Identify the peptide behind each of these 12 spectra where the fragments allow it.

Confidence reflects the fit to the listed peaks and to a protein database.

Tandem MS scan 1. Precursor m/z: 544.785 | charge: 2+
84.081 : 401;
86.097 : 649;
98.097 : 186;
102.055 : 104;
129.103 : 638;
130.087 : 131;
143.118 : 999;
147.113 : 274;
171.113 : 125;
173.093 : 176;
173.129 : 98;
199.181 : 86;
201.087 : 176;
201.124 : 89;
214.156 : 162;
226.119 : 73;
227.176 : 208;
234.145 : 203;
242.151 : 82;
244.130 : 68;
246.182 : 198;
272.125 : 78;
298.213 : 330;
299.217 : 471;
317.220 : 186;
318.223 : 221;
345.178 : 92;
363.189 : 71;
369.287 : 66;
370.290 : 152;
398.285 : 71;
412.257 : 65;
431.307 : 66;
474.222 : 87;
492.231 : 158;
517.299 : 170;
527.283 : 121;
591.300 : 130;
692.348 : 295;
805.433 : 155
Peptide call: (ac)-KSSLSFYSK
Match probability: 99%
Monoisotopic mass: 1087.5550 Da
Explained intensity: 45%
Neutral mass: 1087.555 Da
Order not shown by the fragments: L4-Y7
Peak assignments: [(84.081, "imm(K-NH3)"), (86.097, "imm(L/I)"), (129.103, "y1-H2O"), (130.087, "y1-NH3"), (143.118, "a1"), (147.113, "y1"), (171.113, "b1"), (234.145, "y2"), (345.178, "b3"), (527.283, "b5-H2O")]

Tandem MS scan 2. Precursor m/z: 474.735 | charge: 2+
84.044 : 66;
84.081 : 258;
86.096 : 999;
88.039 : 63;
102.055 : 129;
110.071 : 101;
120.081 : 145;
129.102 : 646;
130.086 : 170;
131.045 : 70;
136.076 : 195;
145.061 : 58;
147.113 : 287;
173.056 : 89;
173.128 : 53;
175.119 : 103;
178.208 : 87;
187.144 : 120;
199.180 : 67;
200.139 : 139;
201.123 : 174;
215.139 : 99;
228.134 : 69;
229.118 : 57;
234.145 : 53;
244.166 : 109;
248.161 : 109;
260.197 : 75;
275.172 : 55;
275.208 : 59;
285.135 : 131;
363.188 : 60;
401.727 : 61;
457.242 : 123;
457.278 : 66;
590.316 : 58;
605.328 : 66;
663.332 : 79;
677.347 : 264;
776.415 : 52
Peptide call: (ac)-DISNLDTK via the M+1 peak
Match probability: 90%
Monoisotopic mass: 946.4607 Da
Explained intensity: 51%
Neutral mass: 947.455 Da (M+1 peak)
Order not shown by the fragments: D1-I2, N4-L5
Peak assignments: [(84.081, "imm(K-NH3)"), (86.096, "imm(L/I)"), (88.039, "imm(D)"), (129.102, "y1-H2O"), (130.086, "y1-NH3"), (147.113, "y1"), (248.161, "y2"), (363.188, "y3"), (590.316, "y5"), (677.347, "y6")]

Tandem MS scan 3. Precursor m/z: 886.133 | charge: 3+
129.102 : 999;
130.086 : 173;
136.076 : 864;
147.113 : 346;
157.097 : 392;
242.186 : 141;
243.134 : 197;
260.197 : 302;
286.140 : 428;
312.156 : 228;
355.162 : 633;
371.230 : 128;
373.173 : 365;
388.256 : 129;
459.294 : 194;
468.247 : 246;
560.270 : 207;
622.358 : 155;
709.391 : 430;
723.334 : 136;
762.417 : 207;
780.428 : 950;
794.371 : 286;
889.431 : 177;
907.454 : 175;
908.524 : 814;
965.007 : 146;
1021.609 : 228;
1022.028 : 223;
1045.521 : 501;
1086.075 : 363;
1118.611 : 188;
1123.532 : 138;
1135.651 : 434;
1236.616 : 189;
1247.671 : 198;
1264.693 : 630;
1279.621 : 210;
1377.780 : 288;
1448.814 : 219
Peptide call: (ac)-LESIKNSTEYAIENLKASYAQIK via the M+1 peak
Match probability: 70%
Could also be: (ac)-LESIKN(deam)STEYAIENLKASYAQIK [20%]
A deamidated peptide is hard to tell from a heavier isotope of the unmodified one.
Neutral mass: 2655.377 Da (M+1 peak)
Peak assignments (first sequence): [(129.102, "y1-H2O"), (130.086, "y1-NH3"), (136.076, "imm(Y)"), (147.113, "y1"), (242.186, "y2-H2O"), (243.134, "int. IE"), (260.197, "y2"), (371.230, "y3-NH3"), (388.256, "y3"), (459.294, "y4"), (622.358, "y5"), (709.391, "y6"), (762.417, "y7-H2O"), (780.428, "y7"), (908.524, "y8"), (965.007, "y17 2+"), (1021.609, "y9"), (1022.028, "y18 2+"), (1086.075, "y19 2+"), (1135.651, "y10"), (1247.671, "y11-NH3"), (1264.693, "y11"), (1377.780, "y12"), (1448.814, "y13")]

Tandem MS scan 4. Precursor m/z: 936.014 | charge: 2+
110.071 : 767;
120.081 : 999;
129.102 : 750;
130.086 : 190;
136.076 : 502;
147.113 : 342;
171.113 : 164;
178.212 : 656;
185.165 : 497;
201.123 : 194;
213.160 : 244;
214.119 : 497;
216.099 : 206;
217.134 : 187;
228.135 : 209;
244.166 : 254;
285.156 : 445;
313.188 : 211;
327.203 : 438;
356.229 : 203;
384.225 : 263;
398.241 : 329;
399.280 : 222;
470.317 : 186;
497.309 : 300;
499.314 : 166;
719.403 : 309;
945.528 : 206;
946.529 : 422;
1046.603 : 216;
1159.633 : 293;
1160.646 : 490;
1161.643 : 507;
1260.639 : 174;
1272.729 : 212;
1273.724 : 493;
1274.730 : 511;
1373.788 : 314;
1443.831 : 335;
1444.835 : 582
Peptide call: no confident match
Neutral mass: 1870.013 Da

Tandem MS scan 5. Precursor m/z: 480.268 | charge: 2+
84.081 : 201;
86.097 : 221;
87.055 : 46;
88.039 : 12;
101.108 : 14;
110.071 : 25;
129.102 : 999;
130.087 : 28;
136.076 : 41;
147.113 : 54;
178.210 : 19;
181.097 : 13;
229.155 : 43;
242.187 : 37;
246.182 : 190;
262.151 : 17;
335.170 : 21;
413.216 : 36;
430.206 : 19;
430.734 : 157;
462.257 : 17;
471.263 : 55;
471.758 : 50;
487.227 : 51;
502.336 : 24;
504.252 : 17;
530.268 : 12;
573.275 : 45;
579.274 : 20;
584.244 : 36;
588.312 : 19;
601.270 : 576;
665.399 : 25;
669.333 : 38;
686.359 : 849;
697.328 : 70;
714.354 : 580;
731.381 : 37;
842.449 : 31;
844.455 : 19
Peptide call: unknown
Neutral mass: 958.521 Da

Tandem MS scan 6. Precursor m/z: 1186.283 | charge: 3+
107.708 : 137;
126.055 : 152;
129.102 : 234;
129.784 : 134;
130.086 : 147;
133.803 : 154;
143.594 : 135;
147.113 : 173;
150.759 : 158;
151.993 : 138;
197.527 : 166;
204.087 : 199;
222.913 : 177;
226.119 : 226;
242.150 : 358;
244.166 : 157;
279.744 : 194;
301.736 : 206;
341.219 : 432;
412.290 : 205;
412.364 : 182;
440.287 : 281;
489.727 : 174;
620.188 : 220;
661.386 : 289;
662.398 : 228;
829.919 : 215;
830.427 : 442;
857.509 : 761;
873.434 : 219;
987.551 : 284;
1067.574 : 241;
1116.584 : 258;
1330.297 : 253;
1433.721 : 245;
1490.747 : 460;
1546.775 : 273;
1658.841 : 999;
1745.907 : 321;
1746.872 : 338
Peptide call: not identified
Neutral mass: 3555.827 Da

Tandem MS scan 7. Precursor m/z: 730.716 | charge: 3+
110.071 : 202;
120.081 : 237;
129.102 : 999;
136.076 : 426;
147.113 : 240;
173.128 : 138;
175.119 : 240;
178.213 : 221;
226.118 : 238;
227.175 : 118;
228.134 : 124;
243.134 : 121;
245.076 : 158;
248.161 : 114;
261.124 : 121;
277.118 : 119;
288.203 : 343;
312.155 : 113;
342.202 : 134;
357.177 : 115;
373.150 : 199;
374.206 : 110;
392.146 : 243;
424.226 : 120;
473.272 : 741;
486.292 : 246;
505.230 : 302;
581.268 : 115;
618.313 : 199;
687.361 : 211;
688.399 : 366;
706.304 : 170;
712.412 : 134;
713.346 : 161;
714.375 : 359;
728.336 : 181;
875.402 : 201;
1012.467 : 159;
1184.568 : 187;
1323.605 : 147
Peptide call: no reliable match
Neutral mass: 2189.126 Da

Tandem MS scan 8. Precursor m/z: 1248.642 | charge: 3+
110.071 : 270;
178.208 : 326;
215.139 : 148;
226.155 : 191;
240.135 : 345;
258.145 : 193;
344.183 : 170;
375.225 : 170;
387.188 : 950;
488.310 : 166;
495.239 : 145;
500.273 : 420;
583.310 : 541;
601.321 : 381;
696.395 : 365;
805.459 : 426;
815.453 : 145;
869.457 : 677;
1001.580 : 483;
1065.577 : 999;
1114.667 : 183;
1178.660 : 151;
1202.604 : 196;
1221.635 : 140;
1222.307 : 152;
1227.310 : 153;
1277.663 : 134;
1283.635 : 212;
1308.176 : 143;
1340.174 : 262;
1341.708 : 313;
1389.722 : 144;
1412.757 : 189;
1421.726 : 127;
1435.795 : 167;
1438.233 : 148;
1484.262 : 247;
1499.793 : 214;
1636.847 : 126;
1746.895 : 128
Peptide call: no peptide assigned
Neutral mass: 3742.904 Da

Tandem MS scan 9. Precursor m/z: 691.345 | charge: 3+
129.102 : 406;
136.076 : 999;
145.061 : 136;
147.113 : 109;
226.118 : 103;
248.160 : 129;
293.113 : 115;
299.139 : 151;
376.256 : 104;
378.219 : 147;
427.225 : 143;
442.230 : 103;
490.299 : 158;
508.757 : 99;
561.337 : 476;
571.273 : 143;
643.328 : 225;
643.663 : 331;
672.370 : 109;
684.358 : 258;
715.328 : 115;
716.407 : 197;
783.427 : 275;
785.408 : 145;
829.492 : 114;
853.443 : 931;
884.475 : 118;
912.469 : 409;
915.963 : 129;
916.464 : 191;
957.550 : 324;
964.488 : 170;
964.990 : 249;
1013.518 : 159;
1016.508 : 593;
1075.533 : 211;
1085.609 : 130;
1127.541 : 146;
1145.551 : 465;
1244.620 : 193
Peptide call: (ac)-TPSEKEIVEYYEANKTK via the M+1 peak
Match probability: 99%
Monoisotopic mass: 2070.0157 Da
Explained intensity: 72%
Neutral mass: 2071.013 Da (M+1 peak)
Order not shown by the fragments: S3-I7, Y11-E12
Peak assignments: [(129.102, "y1-H2O"), (136.076, "imm(Y)"), (147.113, "y1"), (248.160, "y2"), (293.113, "int. EY"), (376.256, "y3"), (427.225, "y7 2+"), (442.230, "int. PSEK"), (490.299, "y4"), (508.757, "y8 2+"), (561.337, "y5"), (571.273, "int. PSEKE"), (643.328, "y16 3+"), (643.663, "y16 3+ iso1"), (672.370, "y6-H2O"), (684.358, "int. PSEKEI"), (853.443, "y7"), (915.963, "y15 2+"), (916.464, "y15 2+ iso1"), (964.488, "y16 2+"), (964.990, "y16 2+ iso1"), (1016.508, "y8"), (1127.541, "y9-H2O"), (1145.551, "y9"), (1244.620, "y10")]

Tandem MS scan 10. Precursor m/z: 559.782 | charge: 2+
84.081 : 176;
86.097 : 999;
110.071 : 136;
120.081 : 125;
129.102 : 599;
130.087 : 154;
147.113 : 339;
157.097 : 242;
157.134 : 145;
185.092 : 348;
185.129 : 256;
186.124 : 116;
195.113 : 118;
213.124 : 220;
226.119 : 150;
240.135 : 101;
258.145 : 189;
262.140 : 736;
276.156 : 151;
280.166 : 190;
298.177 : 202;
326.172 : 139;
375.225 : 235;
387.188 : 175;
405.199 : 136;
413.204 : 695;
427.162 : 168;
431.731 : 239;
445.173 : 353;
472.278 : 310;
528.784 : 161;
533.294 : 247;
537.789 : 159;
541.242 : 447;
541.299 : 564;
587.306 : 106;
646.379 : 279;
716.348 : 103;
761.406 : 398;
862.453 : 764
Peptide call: EN(deam)LN(deam)LKEEK
Match probability: 99%
Monoisotopic mass: 1117.5503 Da
Explained intensity: 40%
Neutral mass: 1117.549 Da
Order not shown by the fragments: E1-L3
Peak assignments: [(84.081, "imm(K-NH3)"), (86.097, "imm(L/I)"), (129.102, "y1-H2O"), (130.087, "y1-NH3"), (147.113, "y1"), (258.145, "y2-H2O"), (276.156, "y2"), (387.188, "y3-H2O"), (405.199, "y3"), (413.204, "b7-H2O 2+"), (533.294, "y4"), (646.379, "y5"), (761.406, "y6")]

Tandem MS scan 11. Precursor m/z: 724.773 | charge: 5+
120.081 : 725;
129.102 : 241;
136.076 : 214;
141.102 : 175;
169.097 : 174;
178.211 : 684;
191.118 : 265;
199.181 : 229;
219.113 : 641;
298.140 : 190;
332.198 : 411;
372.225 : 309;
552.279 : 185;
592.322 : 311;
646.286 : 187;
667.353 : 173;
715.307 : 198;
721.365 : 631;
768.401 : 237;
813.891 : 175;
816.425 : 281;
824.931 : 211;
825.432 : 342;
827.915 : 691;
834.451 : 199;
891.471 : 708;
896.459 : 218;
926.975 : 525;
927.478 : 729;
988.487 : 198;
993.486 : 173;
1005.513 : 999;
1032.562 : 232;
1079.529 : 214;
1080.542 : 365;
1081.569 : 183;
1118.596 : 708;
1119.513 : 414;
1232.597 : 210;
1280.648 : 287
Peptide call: no confident match
Neutral mass: 3618.829 Da

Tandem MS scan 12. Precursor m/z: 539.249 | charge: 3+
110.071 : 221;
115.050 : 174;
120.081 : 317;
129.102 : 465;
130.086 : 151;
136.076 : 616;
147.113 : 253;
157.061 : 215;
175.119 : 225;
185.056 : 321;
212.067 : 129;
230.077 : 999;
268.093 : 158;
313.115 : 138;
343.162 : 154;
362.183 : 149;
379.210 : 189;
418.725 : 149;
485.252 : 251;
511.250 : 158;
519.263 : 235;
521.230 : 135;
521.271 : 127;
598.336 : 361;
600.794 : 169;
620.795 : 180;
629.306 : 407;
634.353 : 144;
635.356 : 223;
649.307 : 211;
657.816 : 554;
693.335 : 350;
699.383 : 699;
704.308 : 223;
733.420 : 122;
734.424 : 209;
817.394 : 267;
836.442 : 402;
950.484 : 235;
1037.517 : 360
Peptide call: unidentified
Neutral mass: 1614.725 Da

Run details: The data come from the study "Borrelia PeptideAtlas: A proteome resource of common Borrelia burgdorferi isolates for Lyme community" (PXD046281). The sample was obtained from Borreliella burgdorferi. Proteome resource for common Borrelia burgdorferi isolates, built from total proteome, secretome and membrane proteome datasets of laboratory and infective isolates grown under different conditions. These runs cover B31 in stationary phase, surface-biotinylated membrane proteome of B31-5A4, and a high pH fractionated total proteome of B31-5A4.